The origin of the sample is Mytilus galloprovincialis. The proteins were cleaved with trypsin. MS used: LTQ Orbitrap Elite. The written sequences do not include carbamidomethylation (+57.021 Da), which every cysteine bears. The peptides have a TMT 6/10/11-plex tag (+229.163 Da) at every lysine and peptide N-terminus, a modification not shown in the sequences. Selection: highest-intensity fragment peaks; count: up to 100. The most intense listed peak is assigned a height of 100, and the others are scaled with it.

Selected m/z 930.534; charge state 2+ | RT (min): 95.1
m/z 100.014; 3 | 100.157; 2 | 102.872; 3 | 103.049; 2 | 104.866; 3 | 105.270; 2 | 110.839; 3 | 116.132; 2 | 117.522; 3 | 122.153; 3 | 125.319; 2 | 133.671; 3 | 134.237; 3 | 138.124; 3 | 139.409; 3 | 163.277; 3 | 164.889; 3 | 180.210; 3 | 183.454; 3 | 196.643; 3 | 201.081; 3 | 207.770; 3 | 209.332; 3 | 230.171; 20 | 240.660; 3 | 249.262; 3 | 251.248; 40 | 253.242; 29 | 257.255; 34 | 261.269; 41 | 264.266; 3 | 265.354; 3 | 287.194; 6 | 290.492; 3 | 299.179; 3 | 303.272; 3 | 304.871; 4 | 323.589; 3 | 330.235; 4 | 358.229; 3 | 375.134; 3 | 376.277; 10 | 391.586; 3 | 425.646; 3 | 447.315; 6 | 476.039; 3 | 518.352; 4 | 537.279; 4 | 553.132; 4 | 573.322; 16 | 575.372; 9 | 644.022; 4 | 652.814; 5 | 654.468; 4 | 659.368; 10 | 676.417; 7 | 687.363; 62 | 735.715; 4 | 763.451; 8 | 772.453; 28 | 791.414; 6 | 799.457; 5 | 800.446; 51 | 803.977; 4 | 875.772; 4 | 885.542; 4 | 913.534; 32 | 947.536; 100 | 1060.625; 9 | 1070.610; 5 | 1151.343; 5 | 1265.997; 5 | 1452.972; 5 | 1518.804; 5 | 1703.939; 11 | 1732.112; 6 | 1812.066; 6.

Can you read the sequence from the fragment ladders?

The neutral mass calculated from the precursor m/z 930.534 and charge 2+ is 1859.053 Da.

From a start of water plus a proton (19.018), the y ions read from the C-terminal end:
y1 376.277: +357.259 = K(+229.16)
y2 447.315: +71.038 = A
y3 518.352: +71.037 = A
y4 575.372: +57.020 = G
y5 676.417: +101.045 = T
y6 763.451: +87.034 = S
y8 947.536: +184.085 = possibly P + S
y9 1060.625: +113.089 = L/I
Going from the last y ion to the whole peptide (MH+): 799.44 = a stretch of undetermined residues

b series read N-terminus first; origin at a proton (1.007):
b1 287.194: +286.187 = G with the terminal +229.16
b2 358.229: +71.035 = A
b4 573.322: +215.093 = possibly N + T, or Q + S
b5 687.363: +114.041 = N
b6 800.446: +113.083 = L/I
b7 913.534: +113.088 = L/I

From these steps alone: GA<gap 215.093>NLL<gap 184.085>STGAAK. Read L as L or I.

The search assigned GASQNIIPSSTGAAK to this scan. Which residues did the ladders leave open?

215.093: SQ, 215.091 by calculation
184.085: PS, 184.085 by calculation
Peptide mass: 1859.052 Da (calculated).

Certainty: 99%
Annotated peaks:
- cleaved tag, 230.17
- b1, 287.19
- a2, 330.24
- b2, 358.23
- y1, 376.28
- y2, 447.32
- y3, 518.35
- b4, 573.32
- y4, 575.37
- a5, 659.37
- y5, 676.42
- b5, 687.36
- y6, 763.45
- a6, 772.45
- b6, 800.45
- a7, 885.54
- b7, 913.53
- y8, 947.54
- y9, 1060.63